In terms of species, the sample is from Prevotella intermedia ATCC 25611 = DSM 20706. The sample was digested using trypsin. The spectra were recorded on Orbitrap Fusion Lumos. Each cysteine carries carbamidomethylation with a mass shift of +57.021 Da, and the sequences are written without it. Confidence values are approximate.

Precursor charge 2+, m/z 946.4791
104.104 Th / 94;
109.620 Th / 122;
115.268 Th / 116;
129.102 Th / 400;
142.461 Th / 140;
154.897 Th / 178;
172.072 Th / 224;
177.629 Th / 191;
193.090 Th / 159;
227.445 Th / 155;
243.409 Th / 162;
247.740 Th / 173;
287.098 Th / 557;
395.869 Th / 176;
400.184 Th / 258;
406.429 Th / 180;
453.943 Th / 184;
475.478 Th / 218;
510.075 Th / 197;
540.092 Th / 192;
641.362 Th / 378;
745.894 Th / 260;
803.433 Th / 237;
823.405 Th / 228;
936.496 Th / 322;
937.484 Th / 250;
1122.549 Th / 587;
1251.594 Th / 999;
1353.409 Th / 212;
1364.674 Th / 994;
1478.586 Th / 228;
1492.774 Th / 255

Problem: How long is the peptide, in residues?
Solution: Peptide length = 16 residues.

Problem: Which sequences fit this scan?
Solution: NGDLKIEGEITQYQQR - 0.99

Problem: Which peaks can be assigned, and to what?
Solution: y6 = 823.405, y7 = 936.496, y9 = 1122.549, y10 = 1251.594, y11 = 1364.674, y12 = 1492.774, y13++ = 803.433, b2 = 172.072, b3 = 287.098, b4 = 400.184, b6 = 641.362

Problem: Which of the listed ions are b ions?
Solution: b2, b3, b4 and b6.

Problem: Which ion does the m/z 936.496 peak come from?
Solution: m/z 936.496 is due to y7, that is, the last 7 residues (ITQYQQR), charge 1+.